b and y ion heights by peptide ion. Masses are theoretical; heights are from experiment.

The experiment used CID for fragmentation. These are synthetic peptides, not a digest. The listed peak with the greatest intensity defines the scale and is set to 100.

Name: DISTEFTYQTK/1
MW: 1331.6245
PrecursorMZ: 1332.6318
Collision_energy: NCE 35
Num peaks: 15
376.219 10 y3
417.198 4 b4
539.282 77 y4
546.241 21 b5
640.330 82 y5
693.309 31 b6
787.398 100 y6
794.357 26 b7
916.441 25 y7
957.420 21 b8
1017.489 20 y8
1085.479 5 b9
1104.521 42 y9
1186.526 11 b10
1217.605 25 y10

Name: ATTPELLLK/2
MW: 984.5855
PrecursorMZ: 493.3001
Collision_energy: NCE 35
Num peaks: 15
147.113 3 y1
173.092 16 b2
260.197 11 y2
274.140 5 b3
356.734 8 y6^2+
373.281 5 y3
407.258 82 y7^2+
457.781 5 y8^2+
486.365 5 y4
613.319 5 b6
615.408 5 y5
712.460 100 y6
726.403 13 b7
813.508 74 y7
839.487 11 b8

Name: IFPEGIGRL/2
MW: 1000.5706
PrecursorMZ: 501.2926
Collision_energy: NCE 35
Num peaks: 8
261.160 15 b2
371.216 100 y7^2+
435.745 9 b8^2+
444.751 3 y8^2+
458.309 1 y4
487.255 2 b4
515.330 1 y5
741.425 43 y7

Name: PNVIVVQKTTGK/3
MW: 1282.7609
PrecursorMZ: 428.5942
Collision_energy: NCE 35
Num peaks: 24
147.113 2 y1
204.134 3 y2
212.103 36 b2
267.666 3 y5^2+
305.182 4 y3
311.171 28 b3
331.695 5 y6^2+
381.229 20 y7^2+
406.230 21 y4
430.764 5 y8^2+
487.306 69 y9^2+
490.300 2 b9^2+
523.324 29 b5
534.325 25 y5
536.840 74 y10^2+
540.824 2 b10^2+
569.335 3 b11^2+
593.861 100 y11^2+
622.392 9 b6
662.383 22 y6
750.451 3 b7
761.452 14 y7
860.520 10 y8
973.604 3 y9

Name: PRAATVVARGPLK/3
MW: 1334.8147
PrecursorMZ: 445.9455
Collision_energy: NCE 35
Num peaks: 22
130.602 3 y2^2+
147.113 6 y1
249.145 1 b5^2+
254.161 2 b2
298.679 2 b6^2+
321.208 2 y6^2+
357.250 1 y3
370.742 9 y7^2+
396.235 3 b4
414.271 7 y4
420.277 4 y8^2+
461.783 6 b9^2+
490.293 11 b10^2+
497.283 9 b5
538.820 6 b11^2+
541.838 4 y11^2+
570.372 4 y5
595.362 80 b12^2+
596.352 100 b6
641.409 13 y6
695.420 2 b7
740.478 7 y7

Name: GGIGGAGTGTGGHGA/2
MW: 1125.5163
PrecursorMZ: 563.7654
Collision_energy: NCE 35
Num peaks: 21
228.134 2 b3
285.156 3 b4
342.177 2 b5
398.178 6 y5
413.214 10 b6
450.202 12 y12^2+
470.236 3 b7
490.731 6 b13^2+
499.226 9 y6
506.744 9 y13^2+
519.242 100 b14^2+
535.255 4 y14^2+
556.247 11 y7
657.295 9 y8
714.317 34 y9
729.353 2 b10
785.354 9 y10
786.374 3 b11
842.375 14 y11
843.396 5 b12
899.397 17 y12